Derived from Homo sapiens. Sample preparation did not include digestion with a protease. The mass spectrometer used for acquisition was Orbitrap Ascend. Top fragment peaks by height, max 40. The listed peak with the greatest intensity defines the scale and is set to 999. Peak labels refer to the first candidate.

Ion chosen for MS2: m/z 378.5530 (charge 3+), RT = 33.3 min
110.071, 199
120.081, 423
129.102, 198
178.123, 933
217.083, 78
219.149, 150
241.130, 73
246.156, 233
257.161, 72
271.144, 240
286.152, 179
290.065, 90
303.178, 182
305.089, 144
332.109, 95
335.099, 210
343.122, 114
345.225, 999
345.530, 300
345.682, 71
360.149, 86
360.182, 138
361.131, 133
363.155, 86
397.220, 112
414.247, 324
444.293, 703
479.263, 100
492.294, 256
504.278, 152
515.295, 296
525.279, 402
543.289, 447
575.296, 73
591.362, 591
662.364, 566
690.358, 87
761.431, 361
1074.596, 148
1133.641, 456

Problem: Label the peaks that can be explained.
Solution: immonium F (120.081) | y2-NH3 (257.161) | b2 (286.152) | y3 (345.225) | b5²⁺ (345.682) | b3-NH3 (397.220) | b3 (414.247) | y4 (444.293) | a4 (515.295) | b4-H2O (525.279) | b4 (543.289) | y5 (591.362) | a5 (662.364) | b5 (690.358) | parent (1133.641)

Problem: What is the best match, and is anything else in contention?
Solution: REKEFVARV (0.99)